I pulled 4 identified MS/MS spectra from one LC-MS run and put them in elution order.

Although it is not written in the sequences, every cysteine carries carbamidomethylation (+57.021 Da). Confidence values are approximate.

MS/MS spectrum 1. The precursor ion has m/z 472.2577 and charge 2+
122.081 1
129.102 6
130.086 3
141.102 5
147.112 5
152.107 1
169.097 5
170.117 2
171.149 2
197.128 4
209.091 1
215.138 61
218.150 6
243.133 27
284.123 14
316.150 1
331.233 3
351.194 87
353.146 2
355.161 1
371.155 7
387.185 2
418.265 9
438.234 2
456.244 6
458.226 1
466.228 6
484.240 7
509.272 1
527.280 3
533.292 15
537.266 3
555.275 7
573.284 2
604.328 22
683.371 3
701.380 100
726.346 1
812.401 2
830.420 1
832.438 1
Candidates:
1) LEPADSLAK, probability 99%
Cleavages seen: 8 of 8
Residues whose order the peaks leave open: none
Peak annotations: 129.102 [y1-H2O]; 130.086 [y1-NH3]; 141.102 [int(PA-CO)]; 147.112 [y1]; 169.097 [int(PA)]; 215.138 [a2]; 218.150 [y2]; 243.133 [b2]; 284.123 [int(PAD)]; 316.150 [int(DSL)]; 331.233 [y3]; 351.194 [y7++]; 371.155 [int(PADS)]; 387.185 [int(ADSL)]; 418.265 [y4]; 484.240 [int(PADSL)]; 533.292 [y5]; 555.275 [int(PADSLA)]; 604.328 [y6]; 683.371 [y7-H2O]; 701.380 [y7]; 830.420 [y8]

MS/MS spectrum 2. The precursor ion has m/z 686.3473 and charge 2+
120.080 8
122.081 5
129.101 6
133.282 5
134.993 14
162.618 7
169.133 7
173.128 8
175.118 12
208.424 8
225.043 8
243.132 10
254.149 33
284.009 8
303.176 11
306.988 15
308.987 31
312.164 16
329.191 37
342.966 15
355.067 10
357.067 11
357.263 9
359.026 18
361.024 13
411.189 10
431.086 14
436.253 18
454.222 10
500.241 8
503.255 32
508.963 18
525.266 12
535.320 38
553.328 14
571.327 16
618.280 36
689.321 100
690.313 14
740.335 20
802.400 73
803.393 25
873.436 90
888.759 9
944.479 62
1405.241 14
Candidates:
1) AN[Deamidated]LQAAIADAEQR, probability 95%
Cleavages seen: 8 of 12
Residues whose order the peaks leave open: A1-Q4, A10-E11
Peak annotations: 175.118 [y1]; 303.176 [y2]; 411.189 [b4-NH3]; 503.255 [y4]; 618.280 [y5]; 689.321 [y6]; 802.400 [y7]; 873.436 [y8]; 944.479 [y9]

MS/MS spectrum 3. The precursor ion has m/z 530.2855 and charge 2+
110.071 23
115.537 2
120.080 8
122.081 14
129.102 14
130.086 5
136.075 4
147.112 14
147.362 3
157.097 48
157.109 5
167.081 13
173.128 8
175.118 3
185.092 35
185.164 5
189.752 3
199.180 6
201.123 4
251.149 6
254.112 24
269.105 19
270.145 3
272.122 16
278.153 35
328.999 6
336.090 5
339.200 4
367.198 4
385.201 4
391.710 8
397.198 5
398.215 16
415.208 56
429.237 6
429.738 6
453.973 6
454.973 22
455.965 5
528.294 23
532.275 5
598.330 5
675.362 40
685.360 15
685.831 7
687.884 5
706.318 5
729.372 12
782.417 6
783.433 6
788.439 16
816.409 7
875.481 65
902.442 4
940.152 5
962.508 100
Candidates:
1) PSSLFIHMK, probability 99%
Cleavages seen: 8 of 8
Residues whose order the peaks leave open: none
Peak annotations: 110.071 [imm(H)]; 120.080 [imm(F)]; 129.102 [y1-H2O]; 130.086 [y1-NH3]; 147.112 [y1]; 157.097 [a2]; 167.081 [b2-H2O]; 173.128 [int(SL-CO)]; 185.092 [b2]; 201.123 [int(SL)]; 251.149 [int(IH)]; 254.112 [b3-H2O]; 269.105 [int(HM)]; 272.122 [b3]; 278.153 [y2]; 367.198 [b4-H2O]; 385.201 [b4]; 391.710 [b7++]; 397.198 [y3-H2O]; 398.215 [int(FIH)]; 415.208 [y3]; 429.237 [y7-H2O++]; 429.738 [y7-NH3++]; 528.294 [y4]; 532.275 [b5]; 675.362 [y5]; 782.417 [b7]; 788.439 [y6]; 875.481 [y7]; 962.508 [y8]

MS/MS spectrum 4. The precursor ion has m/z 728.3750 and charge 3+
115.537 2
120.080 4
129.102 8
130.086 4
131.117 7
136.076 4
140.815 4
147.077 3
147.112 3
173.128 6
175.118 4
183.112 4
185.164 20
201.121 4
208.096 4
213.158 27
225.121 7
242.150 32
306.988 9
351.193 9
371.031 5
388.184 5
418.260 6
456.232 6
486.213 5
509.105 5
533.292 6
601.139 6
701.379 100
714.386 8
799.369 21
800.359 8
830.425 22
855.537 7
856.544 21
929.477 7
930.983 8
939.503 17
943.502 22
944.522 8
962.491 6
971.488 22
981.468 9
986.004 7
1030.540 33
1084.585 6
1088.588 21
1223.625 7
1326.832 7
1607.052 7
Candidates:
1) LQPPNTLM[Oxidation]ELSLEPADSLAK, probability 90%
Cleavages seen: 8 of 19
Residues whose order the peaks leave open: L1-Q2, P3-L10, P14-A15, S17-A19
Peak annotations: 129.102 [y1-H2O]; 130.086 [y1-NH3]; 147.112 [y1]; 201.121 [y2-NH3]; 225.121 [b2-NH3]; 242.150 [b2]; 351.193 [y7++]; 418.260 [y4]; 533.292 [y5]; 701.379 [y7]; 830.425 [y8]; 943.502 [y9]; 962.491 [y18-H2O++]; 971.488 [y18++]; 1030.540 [y10]

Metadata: In terms of species, the sample is from Homo sapiens. Acquired with HCD fragmentation.